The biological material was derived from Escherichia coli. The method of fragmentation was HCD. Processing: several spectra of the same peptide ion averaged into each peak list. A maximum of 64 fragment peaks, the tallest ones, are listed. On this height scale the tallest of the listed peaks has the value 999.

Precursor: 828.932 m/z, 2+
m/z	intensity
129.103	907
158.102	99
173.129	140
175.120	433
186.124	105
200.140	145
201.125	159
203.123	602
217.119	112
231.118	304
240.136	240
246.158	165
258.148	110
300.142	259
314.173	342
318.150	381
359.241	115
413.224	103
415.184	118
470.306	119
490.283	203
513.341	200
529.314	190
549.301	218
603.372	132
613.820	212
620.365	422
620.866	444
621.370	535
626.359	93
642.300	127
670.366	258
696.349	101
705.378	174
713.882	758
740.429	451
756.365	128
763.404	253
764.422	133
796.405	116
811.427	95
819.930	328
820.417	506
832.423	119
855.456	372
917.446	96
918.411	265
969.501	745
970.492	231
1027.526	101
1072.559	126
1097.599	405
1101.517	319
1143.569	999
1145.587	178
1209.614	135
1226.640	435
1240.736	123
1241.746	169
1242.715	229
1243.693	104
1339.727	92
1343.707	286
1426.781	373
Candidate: MVSLEKNDHLMLAR 99%
Modifications: none; Formula: C70H121N21O21S2; Intensity explained: 51%; Cleavages seen: 12 of 13; Protein's organism: Escherichia coli
Peak labels:
ion	m/z
y12(2+)	713.882
y8	969.501
a2	203.123
prec-NH3(2+)	820.417
y6	740.429
y10	1226.640
y1	175.120
y9	1097.599
b3	318.150
y7	855.456
prec-H2O(2+)	819.930
b2	231.118
b3-H2O	300.142
y11(2+)	670.366
int. EK-H2O	240.136
y8+i	970.492
y9(2+)	549.301
y10(2+)	613.820
y4	490.283
y2	246.158
int. SL	201.125
int. SL-CO	173.129
y10-NH3	1209.614
y5	603.372
y3	359.241
int. EK	258.148
b4-H2O	413.224
b8	917.446
y11	1339.727